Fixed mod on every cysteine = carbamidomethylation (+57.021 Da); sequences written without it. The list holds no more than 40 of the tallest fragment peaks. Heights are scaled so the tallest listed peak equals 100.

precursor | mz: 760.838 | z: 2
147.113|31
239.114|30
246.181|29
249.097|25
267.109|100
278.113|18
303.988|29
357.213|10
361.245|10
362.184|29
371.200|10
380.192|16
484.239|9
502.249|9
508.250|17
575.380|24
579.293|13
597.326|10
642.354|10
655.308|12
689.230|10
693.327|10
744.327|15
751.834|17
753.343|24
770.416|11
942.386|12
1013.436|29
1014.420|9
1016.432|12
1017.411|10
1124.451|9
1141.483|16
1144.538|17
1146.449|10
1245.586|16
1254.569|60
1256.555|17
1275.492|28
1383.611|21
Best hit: HELQAN(+0.98)CYEEVK
Conf.: 0.60
Close rivals: other - 0.40
Fragment matches: y1 147.113 | y2 246.181 | y7 942.386 | y9 1141.483 | y10 1254.569 | y11 1383.611 | b2 267.109 | b3 380.192 | b4 508.250 | b5 579.293 | b8 1017.411 | b9 1146.449 | b10 1275.492 | y3-H2O 357.213 | y9-NH3 1124.451 | b2-H2O 249.097 | b3-H2O 362.184 | a2 239.114 | precursor-H2O++ 751.834

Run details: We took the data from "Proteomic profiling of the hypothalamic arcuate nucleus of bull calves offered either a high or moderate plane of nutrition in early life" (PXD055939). Organism: Bos taurus. Sample details: material: hypothalamic arcuate nucleus. The digest was prepared with trypsin. Which instrument and fragmentation? Q Exactive HF and HCD.